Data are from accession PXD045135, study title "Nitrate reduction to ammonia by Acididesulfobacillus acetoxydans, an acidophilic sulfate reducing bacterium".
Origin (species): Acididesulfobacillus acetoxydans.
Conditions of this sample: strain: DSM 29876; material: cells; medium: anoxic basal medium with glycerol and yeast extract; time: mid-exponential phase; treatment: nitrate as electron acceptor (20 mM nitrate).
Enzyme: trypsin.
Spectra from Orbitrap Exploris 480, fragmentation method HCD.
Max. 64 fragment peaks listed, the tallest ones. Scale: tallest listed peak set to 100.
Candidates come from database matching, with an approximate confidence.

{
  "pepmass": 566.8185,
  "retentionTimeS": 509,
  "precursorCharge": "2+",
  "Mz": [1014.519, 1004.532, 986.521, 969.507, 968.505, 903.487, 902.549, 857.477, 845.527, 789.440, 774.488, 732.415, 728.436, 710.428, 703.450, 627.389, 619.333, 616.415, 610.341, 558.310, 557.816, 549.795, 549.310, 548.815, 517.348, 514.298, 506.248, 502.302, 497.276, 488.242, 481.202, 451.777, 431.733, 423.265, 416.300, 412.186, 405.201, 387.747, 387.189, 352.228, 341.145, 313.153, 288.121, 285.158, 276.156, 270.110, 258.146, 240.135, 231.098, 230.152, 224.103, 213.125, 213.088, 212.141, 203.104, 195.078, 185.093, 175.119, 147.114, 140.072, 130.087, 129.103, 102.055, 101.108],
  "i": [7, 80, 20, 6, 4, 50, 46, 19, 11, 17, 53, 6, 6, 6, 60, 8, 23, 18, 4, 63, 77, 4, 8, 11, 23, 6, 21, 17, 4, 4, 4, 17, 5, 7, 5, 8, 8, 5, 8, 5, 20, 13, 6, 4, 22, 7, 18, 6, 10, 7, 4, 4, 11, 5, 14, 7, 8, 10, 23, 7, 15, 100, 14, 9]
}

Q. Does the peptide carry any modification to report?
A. No modifications to list.

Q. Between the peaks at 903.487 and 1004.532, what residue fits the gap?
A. The gap is 101.045, which matches threonine (T), residue mass 101.048.

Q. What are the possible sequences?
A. KTNGLLTEEK, probability 99%

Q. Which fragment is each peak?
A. a1 = 101.108; imm(E) = 102.055; y1-H2O = 129.103; y1-NH3 = 130.087; y1 = 147.114; b2-H2O = 212.141; b2-NH3 = 213.125; b2 = 230.152; y2-H2O = 258.146; y2 = 276.156; internal-NGL = 285.158; y3-H2O = 387.189; y3 = 405.201; y4-H2O = 488.242; b5-NH3 = 497.276; y4 = 506.248; b5 = 514.298; parent-H2O^2 = 557.816; parent-NH3^2 = 558.310; y5 = 619.333; b6 = 627.389; b7-H2O = 710.428; b7 = 728.436; y6 = 732.415; y7 = 789.440; b8 = 857.477; y8 = 903.487; b9-H2O = 968.505; b9 = 986.521; y9 = 1004.532
Probable co-eluting peptide: ETGAASVTLKR, charge 2, m/z 566.82; its peaks: y1 = 175.119; b2 = 231.098; b3 = 288.121; y3 = 416.300; y4 = 517.348; y5 = 616.415; y6 = 703.450; y7 = 774.488; y8 = 845.527; y9 = 902.549